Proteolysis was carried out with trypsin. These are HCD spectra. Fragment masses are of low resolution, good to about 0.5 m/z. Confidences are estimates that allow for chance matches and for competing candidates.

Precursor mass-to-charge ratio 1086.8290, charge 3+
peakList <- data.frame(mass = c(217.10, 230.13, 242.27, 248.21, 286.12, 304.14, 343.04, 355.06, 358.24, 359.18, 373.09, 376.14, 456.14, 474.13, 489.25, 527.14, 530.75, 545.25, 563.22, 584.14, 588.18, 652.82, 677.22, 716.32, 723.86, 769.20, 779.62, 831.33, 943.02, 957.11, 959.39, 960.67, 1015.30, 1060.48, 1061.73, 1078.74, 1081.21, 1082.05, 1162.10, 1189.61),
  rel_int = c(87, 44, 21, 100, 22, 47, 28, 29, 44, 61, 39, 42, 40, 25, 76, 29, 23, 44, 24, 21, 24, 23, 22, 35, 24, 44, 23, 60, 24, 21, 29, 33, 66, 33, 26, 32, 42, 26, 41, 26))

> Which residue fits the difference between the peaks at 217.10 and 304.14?
The difference is 87.04, which corresponds to serine (S), residue mass 87.03.

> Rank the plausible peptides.
TDSSTAMQDMREEAMQAADETKDQVLQTK
Confidence: 99%
Could also be: none found

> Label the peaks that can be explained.
217.10	b2
248.21	y2
286.12	b3-H2O
304.14	b3
373.09	b4-H2O
376.14	y3
474.13	b5-H2O
489.25	y4
530.75	y9++
563.22	b6
588.18	y5
652.82	y11++
677.22	b12++
716.32	y6
723.86	y13++
831.33	y7
957.11	y25+++
959.39	y8
1060.48	y9
1189.61	y10

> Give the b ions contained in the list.
b2, b3, b6 and b12.

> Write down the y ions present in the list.
y2, y3, y4, y5, y6, y7, y8, y9, y10, y11, y13 and y25.

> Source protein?
Uncharacterized protein YtxH (ytxH, P40780), residues 104 to 132.